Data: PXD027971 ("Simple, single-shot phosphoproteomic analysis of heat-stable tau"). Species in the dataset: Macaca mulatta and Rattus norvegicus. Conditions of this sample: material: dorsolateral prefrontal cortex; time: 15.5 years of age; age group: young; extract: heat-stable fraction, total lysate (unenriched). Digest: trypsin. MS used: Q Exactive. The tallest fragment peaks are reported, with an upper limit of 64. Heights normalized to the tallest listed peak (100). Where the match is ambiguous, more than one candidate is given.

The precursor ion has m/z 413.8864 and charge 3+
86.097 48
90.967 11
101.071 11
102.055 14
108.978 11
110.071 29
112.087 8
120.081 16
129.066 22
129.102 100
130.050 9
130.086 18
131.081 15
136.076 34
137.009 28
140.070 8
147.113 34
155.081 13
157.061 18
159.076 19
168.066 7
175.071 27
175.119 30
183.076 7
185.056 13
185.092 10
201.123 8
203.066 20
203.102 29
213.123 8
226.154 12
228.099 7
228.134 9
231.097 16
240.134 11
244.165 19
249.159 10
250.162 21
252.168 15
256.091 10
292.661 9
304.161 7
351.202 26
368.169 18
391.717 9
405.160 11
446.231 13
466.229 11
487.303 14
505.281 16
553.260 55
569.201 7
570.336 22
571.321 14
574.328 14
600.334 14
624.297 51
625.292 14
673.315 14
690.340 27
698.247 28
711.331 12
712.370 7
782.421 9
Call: TEVQAHSPSRK
Est. probability: 99%
Competing matches: none found
Modifications: none | Molecular formula: C51H86N18O18 | Monoisotopic mass: 1238.6367 Da | Mass error: +0.5 ppm | Bond coverage: 5 of 10 | Measured neutral mass: 1238.637 Da | Stretches of unproven order: T1-E2, V3-Q4, A5-H6, P8-R10
Ion assignments: 101.071 -> imm. Q; 102.055 -> imm. E; 110.071 -> imm. H; 112.087 -> imm. R-NH3; 129.102 -> y1-H2O; 130.086 -> y1-NH3; 147.113 -> y1; 203.102 -> a2; 231.097 -> b2; 368.169 -> b7-H2O++; 391.717 -> y7++; 487.303 -> y4; 505.281 -> y9++; 574.328 -> y5; 782.421 -> y7